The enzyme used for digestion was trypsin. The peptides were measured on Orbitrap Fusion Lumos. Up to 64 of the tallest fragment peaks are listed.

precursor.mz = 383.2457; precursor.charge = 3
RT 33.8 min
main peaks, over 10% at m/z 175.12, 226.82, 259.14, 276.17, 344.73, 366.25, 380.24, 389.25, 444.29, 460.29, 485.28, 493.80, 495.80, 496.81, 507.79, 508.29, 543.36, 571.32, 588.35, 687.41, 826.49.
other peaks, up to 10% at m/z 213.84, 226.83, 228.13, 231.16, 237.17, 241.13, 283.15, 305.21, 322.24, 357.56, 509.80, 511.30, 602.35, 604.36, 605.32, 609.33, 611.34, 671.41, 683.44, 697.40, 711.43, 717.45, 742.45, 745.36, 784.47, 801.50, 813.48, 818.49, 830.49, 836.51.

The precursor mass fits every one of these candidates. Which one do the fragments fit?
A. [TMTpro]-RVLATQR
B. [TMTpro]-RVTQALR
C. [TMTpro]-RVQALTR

C; [TMTpro]-RVQALTR.

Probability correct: 0.99
Peaks accounted for:
y1	175.12
y2	276.17
y3	389.25
y4	460.29
y5	588.35
y6	687.41
b1(2+)	231.16
b3(2+)	344.73
b4(2+)	380.24
y2-NH3	259.14
y5-NH3	571.32
b2-NH3	543.36
b3-NH3	671.41
b4-NH3	742.45
cleaved tag	305.21